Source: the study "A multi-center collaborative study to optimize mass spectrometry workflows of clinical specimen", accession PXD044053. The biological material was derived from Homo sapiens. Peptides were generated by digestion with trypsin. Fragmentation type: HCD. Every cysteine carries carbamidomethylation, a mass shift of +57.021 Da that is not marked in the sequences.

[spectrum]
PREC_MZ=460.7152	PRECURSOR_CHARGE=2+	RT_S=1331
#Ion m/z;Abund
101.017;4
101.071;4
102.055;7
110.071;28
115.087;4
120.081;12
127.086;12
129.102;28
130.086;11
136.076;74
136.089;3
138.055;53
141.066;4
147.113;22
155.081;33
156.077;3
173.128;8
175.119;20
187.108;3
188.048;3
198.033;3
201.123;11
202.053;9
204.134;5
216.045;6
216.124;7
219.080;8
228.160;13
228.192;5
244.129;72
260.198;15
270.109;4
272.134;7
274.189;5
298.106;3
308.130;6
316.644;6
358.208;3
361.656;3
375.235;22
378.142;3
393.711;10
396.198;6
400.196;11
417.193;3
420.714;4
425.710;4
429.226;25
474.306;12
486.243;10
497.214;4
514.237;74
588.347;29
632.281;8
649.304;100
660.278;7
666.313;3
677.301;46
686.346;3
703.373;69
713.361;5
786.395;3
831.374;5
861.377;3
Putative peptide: RDQNYPGA
Chance of being right: 0.95
Mods: none | Chemical formula: C38H57N13O14 | Precursor error: +1.1 ppm | Intensity explained: 46% | Bonds covered: 5 of 7 | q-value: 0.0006 | Source protein: Protease 1 (P15636) | Measured neutral mass: 919.416 Da | Specificity: one end was not made by the enzyme | Residues whose order the peaks leave open: R1-D2, P6-G7
Matched peaks: 101.071: Imm-Q | 127.086: internal PG-CO | 136.076: Imm-Y | 155.081: internal PG | 244.129: y3 | 272.134: b2 | 400.196: b3 | 486.243: a4 | 497.214: b4-NH3 | 514.237: b4 | 649.304: a5 | 660.278: b5-NH3 | 677.301: b5 | 831.374: b7